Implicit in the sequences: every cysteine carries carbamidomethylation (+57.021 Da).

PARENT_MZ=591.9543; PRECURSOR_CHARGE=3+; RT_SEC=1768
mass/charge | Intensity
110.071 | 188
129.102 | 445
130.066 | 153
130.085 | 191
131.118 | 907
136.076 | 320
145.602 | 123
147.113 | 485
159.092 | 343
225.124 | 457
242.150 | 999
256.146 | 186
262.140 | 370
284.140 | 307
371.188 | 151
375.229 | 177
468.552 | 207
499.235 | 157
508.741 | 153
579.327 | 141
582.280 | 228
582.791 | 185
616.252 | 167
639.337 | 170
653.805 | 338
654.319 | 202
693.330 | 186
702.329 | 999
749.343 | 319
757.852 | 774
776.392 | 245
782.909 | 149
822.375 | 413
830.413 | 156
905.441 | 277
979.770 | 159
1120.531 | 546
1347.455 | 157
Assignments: y1 +K at 147.113, y2 +D at 262.140, y3 +L at 375.229, y5 +TY at 639.337, y6 +H at 776.392, y7 +E at 905.441, y9 +SQ at 1120.531, y10^2 +W at 653.805, y11^2 +P at 702.329, b2 +LQ at 242.150, b3 +E at 371.188, b5 +PW at 654.319, y1-H2O at 129.102, y1-NH3 at 130.085, y8-NH3^2 at 508.741, y11-H2O^2 at 693.330, y12-H2O^2 at 757.852, y13-NH3^2 at 822.375, b2-NH3 at 225.124, int(PW-CO) at 256.146, int(PW) at 284.140, immonium H at 110.071, immonium Y at 136.076, immonium W at 159.092
Possible peptides:
1. LQEPWSQEHTYLDK	0.99
Elemental formula: C80H116N20O26 | Calculated mass: 1772.8370 Da | Explained intensity: 74% | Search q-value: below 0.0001 | Stretches of unproven order: L1-Q2, S6-Q7, T10-Y11

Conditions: Taxonomy: Homo sapiens. Sample conditions: material: cell lysate affinity pull-down. Enzyme: trypsin. Instrument: Q Exactive Plus, HCD.